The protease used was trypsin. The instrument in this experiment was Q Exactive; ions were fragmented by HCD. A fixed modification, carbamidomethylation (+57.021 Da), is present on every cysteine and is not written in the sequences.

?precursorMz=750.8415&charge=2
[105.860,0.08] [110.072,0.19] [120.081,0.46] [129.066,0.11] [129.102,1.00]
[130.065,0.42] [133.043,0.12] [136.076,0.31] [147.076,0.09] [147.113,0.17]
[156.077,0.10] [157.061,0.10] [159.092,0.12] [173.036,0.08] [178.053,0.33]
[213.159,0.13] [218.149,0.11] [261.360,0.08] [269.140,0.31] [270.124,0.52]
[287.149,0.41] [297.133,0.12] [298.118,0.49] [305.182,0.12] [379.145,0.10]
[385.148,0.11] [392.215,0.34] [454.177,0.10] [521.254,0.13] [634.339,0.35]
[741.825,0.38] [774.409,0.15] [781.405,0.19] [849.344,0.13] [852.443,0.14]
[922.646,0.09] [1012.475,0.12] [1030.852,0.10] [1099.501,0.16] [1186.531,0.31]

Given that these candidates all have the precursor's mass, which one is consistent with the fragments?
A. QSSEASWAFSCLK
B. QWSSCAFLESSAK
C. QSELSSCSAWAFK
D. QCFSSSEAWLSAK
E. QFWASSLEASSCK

Pick B, QWSSCAFLESSAK. Matched fragment ions of the b and y series: 1 for A, 11 for B, 1 for C, 3 for D and 1 for E.

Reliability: 99%
Peak annotations:
y1-H2O: 129.10
b2-NH3: 298.12
imm(F): 120.08
a2: 287.15
y6: 634.34
y4: 392.22
y11: 1186.53
y7: 781.41
y1: 147.11
y10: 1099.50
y8: 852.44
y5: 521.25
b7-H2O: 849.34
imm(W): 159.09
b2-H2O: 297.13
y3: 305.18
y9: 1012.48
imm(C(cam)): 133.04
b3-NH3: 385.15
y2: 218.15
int(CAF): 379.15